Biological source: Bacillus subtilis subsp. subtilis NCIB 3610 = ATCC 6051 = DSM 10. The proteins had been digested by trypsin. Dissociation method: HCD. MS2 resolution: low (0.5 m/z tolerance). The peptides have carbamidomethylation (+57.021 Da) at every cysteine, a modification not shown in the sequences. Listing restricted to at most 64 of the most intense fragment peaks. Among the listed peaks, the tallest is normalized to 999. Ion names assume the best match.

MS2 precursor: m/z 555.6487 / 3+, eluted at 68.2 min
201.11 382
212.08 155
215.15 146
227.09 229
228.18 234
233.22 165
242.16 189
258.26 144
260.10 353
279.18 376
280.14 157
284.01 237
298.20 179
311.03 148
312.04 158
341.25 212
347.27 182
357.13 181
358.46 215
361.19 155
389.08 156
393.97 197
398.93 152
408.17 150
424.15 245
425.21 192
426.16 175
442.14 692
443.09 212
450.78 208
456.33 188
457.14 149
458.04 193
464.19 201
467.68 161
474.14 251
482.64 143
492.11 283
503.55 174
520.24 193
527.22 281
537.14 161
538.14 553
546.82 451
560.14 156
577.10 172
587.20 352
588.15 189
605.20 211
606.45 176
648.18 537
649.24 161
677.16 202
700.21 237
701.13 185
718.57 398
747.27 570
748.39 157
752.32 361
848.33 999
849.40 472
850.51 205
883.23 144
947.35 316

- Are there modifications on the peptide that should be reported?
  No, none to report.

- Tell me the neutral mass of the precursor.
  First m/z − 1.00728, then × 3: 1663.924 Da.

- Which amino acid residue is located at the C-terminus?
  Lysine [K].

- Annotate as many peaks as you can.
  - 260.10: y_2
- 450.78: b_9-H2O 2+
- 474.14: y_8 2+ or b_5-H2O
- 492.11: b_5
- 520.24: y_4
- 587.20: y_10 2+
- 605.20: b_6
- 648.18: y_5
- 649.24: y_5 iso1
- 747.27: y_6
- 748.39: y_6 iso1
- 848.33: y_7
- 849.40: y_7 iso1
- 947.35: y_8

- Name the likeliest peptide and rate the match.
  IGTYGLLVTVQEMLK, probability 99%

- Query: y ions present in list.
  y2, y4, y5, y6, y7, y8 and y10.

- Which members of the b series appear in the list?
  b5 and b6.

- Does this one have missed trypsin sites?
  Missed cleavages: none.